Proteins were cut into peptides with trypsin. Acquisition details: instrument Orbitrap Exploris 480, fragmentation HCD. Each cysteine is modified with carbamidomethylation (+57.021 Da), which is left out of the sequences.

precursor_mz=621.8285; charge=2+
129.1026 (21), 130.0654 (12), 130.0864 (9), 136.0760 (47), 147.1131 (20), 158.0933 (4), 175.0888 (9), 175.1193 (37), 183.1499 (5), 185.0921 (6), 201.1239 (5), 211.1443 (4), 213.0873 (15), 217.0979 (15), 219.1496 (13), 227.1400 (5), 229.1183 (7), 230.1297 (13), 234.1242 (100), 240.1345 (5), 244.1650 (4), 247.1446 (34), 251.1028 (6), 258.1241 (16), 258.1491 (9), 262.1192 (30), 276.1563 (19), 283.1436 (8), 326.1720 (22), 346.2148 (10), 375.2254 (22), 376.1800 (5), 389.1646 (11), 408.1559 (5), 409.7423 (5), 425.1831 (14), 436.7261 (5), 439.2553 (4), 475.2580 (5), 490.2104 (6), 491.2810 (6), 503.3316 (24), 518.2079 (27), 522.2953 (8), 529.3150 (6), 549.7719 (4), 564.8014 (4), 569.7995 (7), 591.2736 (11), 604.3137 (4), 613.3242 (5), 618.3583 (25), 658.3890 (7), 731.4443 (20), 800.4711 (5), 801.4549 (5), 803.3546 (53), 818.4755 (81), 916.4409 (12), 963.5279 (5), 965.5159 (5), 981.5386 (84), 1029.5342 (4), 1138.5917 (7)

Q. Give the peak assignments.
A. 175.1193: y1 +R; 503.3316: y4 +SIK; 618.3583: y5 +D; 731.4443: y6 +I; 818.4755: y7 +S; 409.7423: y7^2; 981.5386: y8 +Y; 262.1192: b2 +NF; 425.1831: b3 +Y; 158.0933: y1-17; 800.4711: y7-18; 801.4549: y7-17; 963.5279: y8-18; 408.1559: b3-17; 234.1242: a2; 201.1239: SI internal; 229.1183: ID internal; 251.1028: YS internal; 136.0760: Y immonium

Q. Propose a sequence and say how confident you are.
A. NFYSIDSIKR
Estimated probability: 99%

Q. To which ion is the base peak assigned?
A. The annotation at m/z 234.1242 is a2, which stands for the first 2 residues (NF), charge 1+, minus CO.

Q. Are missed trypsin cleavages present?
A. 1 found, after K9.